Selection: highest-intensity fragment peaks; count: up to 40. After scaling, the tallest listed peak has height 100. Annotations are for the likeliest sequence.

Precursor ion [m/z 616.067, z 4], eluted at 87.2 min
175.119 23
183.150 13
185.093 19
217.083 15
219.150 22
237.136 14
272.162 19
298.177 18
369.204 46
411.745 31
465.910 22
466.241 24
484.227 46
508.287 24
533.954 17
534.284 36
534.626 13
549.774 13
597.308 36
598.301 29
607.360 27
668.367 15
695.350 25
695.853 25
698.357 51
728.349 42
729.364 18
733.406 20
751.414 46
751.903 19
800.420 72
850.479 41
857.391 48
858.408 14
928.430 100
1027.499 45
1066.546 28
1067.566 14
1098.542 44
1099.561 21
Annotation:
175.119,y1
369.204,y3
484.227,y4
597.308,y5
728.349,y6
857.391,y7
928.430,y8
1027.499,y9
1098.542,y10
549.774,y10 2+
698.357,y13 2+
465.910,y13 3+
272.162,b3
508.287,b5
607.360,b6
751.414,b8
850.479,b9
1066.546,b11
733.406,b8-H2O
185.093,PS internal
217.083,TD internal
237.136,VH internal
298.177,PSL internal
466.241,y13 3+ M+1
Hits: {"TGLVHVSGVTDPSLAVAEMLDGHR": 0.99}
PTMs: none | Formula: C105H173N31O35S | Calculated monoisotopic mass: 2460.2431 Da | Matched intensity: 68% | Bonds covered: 15 of 23 | Species: Paracoccus denitrificans | Observed mass: 2460.239 Da

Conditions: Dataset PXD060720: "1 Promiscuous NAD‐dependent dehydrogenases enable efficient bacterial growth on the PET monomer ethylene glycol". The material is from Paracoccus denitrificans SD1. Peptides were produced with trypsin as the protease. Acquisition details: instrument Orbitrap Exploris 480, fragmentation HCD.